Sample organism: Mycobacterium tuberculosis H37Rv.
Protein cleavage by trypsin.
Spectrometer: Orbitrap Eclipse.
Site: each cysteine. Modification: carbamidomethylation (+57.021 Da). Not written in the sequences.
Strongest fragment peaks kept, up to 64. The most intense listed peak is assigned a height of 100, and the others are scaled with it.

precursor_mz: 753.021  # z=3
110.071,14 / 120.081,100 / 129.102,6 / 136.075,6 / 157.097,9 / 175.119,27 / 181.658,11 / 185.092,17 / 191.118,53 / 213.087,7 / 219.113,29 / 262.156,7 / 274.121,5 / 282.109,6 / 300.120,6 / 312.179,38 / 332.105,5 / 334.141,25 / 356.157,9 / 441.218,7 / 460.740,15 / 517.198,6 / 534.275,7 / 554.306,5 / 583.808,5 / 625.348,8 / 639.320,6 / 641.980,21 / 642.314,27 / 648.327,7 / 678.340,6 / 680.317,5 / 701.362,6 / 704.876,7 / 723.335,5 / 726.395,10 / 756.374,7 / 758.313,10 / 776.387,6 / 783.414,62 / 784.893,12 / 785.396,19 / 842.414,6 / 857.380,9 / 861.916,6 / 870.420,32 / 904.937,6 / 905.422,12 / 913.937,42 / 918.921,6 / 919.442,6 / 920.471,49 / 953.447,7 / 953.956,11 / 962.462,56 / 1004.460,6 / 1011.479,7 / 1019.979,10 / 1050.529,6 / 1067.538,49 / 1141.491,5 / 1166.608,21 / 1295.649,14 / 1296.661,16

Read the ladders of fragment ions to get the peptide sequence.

Given a precursor m/z of 753.021 and a charge of 3+, the neutral mass equals 2256.041 Da.

Reading from the C-terminal end, the y series starts at water plus a proton (19.018):
y1 175.119: +156.101 = R
y2 312.179: +137.060 = H
y3 441.218: +129.039 = E
y4 554.306: +113.088 = L/I
y5 625.348: +71.042 = A
y6 726.395: +101.047 = T
y7 783.414: +57.019 = G
y8 920.471: +137.057 = H
y9 1067.538: +147.067 = F
y10 1166.608: +99.070 = V
y11 1295.649: +129.041 = E
Taking the last y ion from MH+ leaves 961.40 = residues left unassigned

Reading the b ions from the N-terminus, with a proton (1.007) as the start:
b2 219.113: +218.106 = a gap consistent with A + F
b3 334.141: +115.028 = D

Joining the ladders at b 334.141 and y 1295.649: 628.27 = residues left unassigned

From these steps alone: [218.106]D[628.27]EVFHGTALEHR. Any L could be I.

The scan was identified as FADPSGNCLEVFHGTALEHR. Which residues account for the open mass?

FA weighs 218.106, for the gap of 218.106.
PSGNC[+57.0215]L weighs 628.264, for the gap of 628.27.
Peptide mass: 2256.038 Da (calculated).

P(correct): 99%
Labelled peaks: 175.12 = y1 +R, 312.18 = y2 +H, 441.22 = y3 +E, 554.31 = y4 +L, 625.35 = y5 +A, 726.40 = y6 +T, 783.41 = y7 +G, 920.47 = y8 +H, 460.74 = y8^2, 1067.54 = y9 +F, 534.28 = y9^2, 1166.61 = y10 +V, 583.81 = y10^2, 1295.65 = y11 +E, 648.33 = y11^2, 704.88 = y12^2 +L, 784.89 = y13^2 +C, 870.42 = y15^2 +GN, 913.94 = y16^2 +S, 962.46 = y17^2 +P, 641.98 = y17^3, 1019.98 = y18^2 +D, 680.32 = y18^3, 219.11 = b2 +FA, 334.14 = b3 +D, 1050.53 = y9-NH3, 639.32 = y11-H2O^2, 861.92 = y15-NH3^2, 904.94 = y16-H2O^2, 905.42 = y16-NH3^2, 953.45 = y17-H2O^2, 953.96 = y17-NH3^2, 191.12 = a2, 157.10 = internal-PS-CO, 185.09 = internal-PS, 213.09 = internal-DP, 274.12 = internal-CL, 282.11 = internal-DPS-H2O, 300.12 = internal-DPS, 332.11 = internal-GNC, 356.16 = internal-PSGN, 110.07 = imm H, 120.08 = imm F, 642.31 = y17^3 iso1, 785.40 = y13^2 iso1, 1296.66 = y11 iso1